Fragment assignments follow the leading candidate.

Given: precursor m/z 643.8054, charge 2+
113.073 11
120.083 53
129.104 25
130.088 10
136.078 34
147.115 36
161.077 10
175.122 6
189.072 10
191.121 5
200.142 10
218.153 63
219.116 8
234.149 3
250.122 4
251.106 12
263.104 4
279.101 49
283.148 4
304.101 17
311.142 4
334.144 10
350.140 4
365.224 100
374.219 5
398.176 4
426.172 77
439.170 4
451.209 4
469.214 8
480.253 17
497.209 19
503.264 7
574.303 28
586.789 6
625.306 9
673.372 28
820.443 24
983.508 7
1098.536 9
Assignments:
- y1 +R, 175.122
- y3 +QA, 374.219
- y4 +E, 503.264
- y5 +A, 574.303
- y6 +V, 673.372
- y7 +F, 820.443
- y8 +Y, 983.508
- y9 +D, 1098.536
- b2 +GM, 189.072
- b3 +D, 304.101
- a2, 161.077
- DYF internal, 426.172
- F immonium, 120.083
- Y immonium, 136.078
Sequences that fit:
  GMDYFVAEQAR (99%)
PTMs: none
Molecular formula: C56H83N15O18S
Cleavages seen: 8 of 10
Species: Brochothrix thermosphacta
Order not fixed by the main ion series: G1-M2, Q9-A10

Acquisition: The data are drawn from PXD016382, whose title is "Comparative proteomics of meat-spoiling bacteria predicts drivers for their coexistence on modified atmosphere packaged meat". Sample conditions: material: bacterial cells; medium: meat simulation medium; time: exponential growth phase. Digestion of the proteins employed trypsin. Acquisition: HCD on Q Exactive HF-X.